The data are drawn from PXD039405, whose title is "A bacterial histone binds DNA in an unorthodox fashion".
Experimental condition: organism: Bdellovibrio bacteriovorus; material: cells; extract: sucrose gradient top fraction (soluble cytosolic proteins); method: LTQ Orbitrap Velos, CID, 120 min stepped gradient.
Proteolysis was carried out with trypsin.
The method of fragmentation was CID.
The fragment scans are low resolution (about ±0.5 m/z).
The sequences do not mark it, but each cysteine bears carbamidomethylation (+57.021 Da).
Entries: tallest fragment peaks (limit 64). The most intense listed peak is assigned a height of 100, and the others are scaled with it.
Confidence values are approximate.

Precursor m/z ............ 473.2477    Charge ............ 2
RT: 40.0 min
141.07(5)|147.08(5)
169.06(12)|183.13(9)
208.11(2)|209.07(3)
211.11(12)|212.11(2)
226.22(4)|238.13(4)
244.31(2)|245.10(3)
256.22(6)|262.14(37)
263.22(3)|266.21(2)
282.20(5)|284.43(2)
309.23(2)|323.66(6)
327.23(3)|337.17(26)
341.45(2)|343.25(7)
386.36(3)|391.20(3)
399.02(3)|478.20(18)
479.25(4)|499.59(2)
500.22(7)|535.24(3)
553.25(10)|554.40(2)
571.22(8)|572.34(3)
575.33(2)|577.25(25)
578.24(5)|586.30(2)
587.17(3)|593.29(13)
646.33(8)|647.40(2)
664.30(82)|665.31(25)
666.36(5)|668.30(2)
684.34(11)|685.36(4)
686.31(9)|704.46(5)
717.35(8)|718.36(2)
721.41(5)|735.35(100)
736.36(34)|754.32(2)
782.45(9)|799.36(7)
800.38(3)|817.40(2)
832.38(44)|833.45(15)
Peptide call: LPASVSEDK [confident, 99%]
Modifications: none; Precursor mass error: -0.7 ppm; Explained intensity: 70%; Cleavages seen: 8 of 8; Protein: Uncharacterized protein (B9G79_17200, A0A1Z3NCK9)
Ions assigned:
141.07(5) unknown|147.08(5) y1
169.06(12) unknown|183.13(9) a2
208.11(2) unknown|209.07(3) unknown
211.11(12) b2|212.11(2) unknown
226.22(4) unknown|238.13(4) unknown
244.31(2) unknown|245.10(3) y2-NH3
256.22(6) unknown|262.14(37) y2
263.22(3) unknown|266.21(2) unknown
282.20(5) b3|284.43(2) unknown
309.23(2) unknown|323.66(6) unknown
327.23(3) unknown|337.17(26) unknown
341.45(2) unknown|343.25(7) unknown
386.36(3) unknown|391.20(3) y3
399.02(3) unknown|478.20(18) y4
479.25(4) y4 13C|499.59(2) unknown
500.22(7) unknown|535.24(3) unknown
553.25(10) unknown|554.40(2) unknown
571.22(8) unknown|572.34(3) unknown
575.33(2) unknown|577.25(25) y5
578.24(5) y5 13C|586.30(2) unknown
587.17(3) unknown|593.29(13) unknown
646.33(8) y6-H2O|647.40(2) y6-H2O 13C
664.30(82) y6|665.31(25) y6 13C
666.36(5) unknown|668.30(2) unknown
684.34(11) b7|685.36(4) b7 13C
686.31(9) unknown|704.46(5) unknown
717.35(8) y7-H2O|718.36(2) unknown
721.41(5) unknown|735.35(100) y7
736.36(34) y7 13C|754.32(2) unknown
782.45(9) unknown|799.36(7) b8
800.38(3) b8 13C|817.40(2) unknown
832.38(44) y8|833.45(15) y8 13C